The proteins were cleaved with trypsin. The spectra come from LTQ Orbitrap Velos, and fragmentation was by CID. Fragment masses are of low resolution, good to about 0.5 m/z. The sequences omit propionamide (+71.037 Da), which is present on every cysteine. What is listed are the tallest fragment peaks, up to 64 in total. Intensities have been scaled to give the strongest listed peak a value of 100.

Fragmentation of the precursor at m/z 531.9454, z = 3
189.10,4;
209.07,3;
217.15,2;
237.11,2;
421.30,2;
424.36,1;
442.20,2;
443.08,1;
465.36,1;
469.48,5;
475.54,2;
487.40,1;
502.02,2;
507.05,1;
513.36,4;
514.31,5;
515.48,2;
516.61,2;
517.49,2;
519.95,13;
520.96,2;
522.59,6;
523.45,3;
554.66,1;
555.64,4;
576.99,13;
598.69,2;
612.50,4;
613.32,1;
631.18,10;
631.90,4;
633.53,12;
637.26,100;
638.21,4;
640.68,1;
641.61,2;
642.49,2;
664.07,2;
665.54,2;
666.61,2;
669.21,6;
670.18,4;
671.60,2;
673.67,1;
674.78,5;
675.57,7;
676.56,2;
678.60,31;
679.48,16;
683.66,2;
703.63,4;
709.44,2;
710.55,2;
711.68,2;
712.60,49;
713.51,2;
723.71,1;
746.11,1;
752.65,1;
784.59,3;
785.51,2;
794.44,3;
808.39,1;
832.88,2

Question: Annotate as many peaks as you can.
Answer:
794.44	y6
576.99	y9++ +TTR
633.53	y10++ +L
712.60	y12++ +SA
442.20	b5

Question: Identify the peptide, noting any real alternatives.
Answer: GISALTTREEDFVR (confidence 99%)

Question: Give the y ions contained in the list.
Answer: y6, y9, y10 and y12.

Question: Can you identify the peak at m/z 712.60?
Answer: The signal at m/z 712.60 corresponds to y12++, namely the last 12 residues (SALTTREEDFVR), charge 2+.

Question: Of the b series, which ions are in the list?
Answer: b5.